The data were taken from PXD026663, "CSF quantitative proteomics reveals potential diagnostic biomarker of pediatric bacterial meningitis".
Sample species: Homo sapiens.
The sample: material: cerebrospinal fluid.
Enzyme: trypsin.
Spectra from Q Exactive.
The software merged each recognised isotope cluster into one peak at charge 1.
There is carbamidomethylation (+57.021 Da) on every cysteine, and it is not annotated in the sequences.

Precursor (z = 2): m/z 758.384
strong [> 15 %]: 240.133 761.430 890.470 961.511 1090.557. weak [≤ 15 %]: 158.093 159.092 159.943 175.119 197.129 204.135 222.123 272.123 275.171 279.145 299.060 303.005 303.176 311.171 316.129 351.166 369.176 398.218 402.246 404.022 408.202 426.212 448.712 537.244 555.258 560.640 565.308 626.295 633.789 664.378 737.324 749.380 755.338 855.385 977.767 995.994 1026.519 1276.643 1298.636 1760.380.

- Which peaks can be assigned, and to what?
  y1 +R at 175.12, y2 +Q at 303.18, y3 +V at 402.25, y4 +Y at 565.31, y5 +V at 664.38, y6 +P at 761.43, y7 +E at 890.47, y8 +A at 961.51, y9 +E at 1090.56, y10 +W at 1276.64, b2 +[-17.0265]-QK at 240.13, b3 +W at 426.21, b4 +E at 555.26, b5 +A at 626.30, b6 +E at 755.34, y1-17 at 158.09, b2-18 at 222.12, b3-18 at 408.20, b4-18 at 537.24, b6-18 at 737.32, a3 at 398.22, precursor-18^2+ at 749.38, PV internal at 197.13, WE internal at 316.13, W immonium at 159.09

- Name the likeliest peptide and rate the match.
  [-17.0265]-QKWEAEPVYVQR 99%

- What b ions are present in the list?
  b2, b3, b4, b5 and b6.